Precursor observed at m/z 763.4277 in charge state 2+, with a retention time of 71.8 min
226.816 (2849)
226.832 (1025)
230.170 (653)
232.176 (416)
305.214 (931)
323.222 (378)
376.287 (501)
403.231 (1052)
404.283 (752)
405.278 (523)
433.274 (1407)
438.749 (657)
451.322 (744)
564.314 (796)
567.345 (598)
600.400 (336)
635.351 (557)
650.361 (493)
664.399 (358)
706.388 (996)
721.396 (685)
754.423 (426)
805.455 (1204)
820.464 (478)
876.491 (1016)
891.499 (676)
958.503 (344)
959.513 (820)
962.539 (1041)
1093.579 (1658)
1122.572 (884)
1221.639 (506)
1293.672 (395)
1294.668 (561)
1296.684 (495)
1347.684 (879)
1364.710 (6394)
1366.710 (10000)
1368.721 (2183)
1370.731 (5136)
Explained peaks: 650.361 y6 | 721.396 y7 | 820.464 y8 | 891.499 y9 | 962.539 y10 | 1093.579 y11 | 433.274 b1 | 564.314 b2 | 635.351 b3 | 706.388 b4 | 805.455 b5 | 876.491 b6 | 405.278 a1 | 754.423 prec-H2O^2+ | 305.214 tag ion
Candidate: (tmtpro)-QMAAVAFASVAR [confident]
Molecular formula: C61[13C]7H113N17[15N]2O18S | Calculated monoisotopic mass: 1524.8407 Da | Precursor mass error: +0.1 ppm | Cleavages seen: 6 of 11 | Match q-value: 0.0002

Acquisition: Cleaved with trypsin. Instrument of acquisition: Orbitrap Fusion Lumos.